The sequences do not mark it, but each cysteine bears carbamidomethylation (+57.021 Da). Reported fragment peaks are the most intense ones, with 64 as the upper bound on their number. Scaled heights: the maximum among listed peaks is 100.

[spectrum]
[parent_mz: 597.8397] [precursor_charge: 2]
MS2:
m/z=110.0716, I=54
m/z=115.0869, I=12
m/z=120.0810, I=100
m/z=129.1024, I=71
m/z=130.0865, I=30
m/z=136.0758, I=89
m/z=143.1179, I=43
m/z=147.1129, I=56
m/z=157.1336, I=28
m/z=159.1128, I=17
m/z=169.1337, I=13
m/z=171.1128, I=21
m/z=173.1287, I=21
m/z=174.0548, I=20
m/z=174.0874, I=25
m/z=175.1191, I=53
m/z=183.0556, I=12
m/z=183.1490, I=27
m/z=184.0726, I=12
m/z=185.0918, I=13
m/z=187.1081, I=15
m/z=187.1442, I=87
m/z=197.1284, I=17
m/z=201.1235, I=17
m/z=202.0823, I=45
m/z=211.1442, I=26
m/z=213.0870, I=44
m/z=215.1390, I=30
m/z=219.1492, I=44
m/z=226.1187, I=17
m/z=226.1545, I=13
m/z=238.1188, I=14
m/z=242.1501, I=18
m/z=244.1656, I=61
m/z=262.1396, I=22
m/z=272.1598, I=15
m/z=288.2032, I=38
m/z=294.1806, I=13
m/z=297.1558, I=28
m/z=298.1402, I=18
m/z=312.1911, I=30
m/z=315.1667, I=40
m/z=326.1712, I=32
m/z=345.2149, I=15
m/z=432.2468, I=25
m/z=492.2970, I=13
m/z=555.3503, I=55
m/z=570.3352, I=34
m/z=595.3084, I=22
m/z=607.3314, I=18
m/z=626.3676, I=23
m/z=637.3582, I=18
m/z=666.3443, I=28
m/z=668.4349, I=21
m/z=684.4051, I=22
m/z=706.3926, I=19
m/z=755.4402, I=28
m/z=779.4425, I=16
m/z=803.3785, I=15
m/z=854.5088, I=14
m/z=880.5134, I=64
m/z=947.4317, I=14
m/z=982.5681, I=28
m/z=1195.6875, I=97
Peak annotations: 129.1024 [y1-H2O] | 130.0865 [y1-NH3] | 147.1129 [y1] | 174.0874 [a2] | 184.0726 [b2-H2O] | 202.0823 [b2] | 226.1545 [y2-H2O] | 244.1656 [y2] | 294.1806 [int. PLT-H2O] | 297.1558 [b3-H2O] | 298.1402 [b3-NH3] | 312.1911 [int. PLT] | 315.1667 [b3] | 326.1712 [int. LPD] | 345.2149 [y3] | 432.2468 [y8-NH3++] | 555.3503 [y5] | 637.3582 [int. PDIPLT] | 668.4349 [y6] | 880.5134 [y8]
Ranking:
- NSLPDIPLTPK 99%
PTMs: none
Formula: C54H91N13O17
Monoisotopic mass: 1193.6656 Da
Bonds covered: 7 of 10
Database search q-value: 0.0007

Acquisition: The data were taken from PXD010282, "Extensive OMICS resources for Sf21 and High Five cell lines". The study's record names Spodoptera frugiperda and Trichoplusia ni. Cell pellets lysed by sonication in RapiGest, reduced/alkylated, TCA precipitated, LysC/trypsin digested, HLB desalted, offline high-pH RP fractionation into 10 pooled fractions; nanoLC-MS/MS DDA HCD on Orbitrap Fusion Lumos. The protease used was trypsin. Processing: isotope clusters collapsed and converted to charge 1; other peaks left as measured.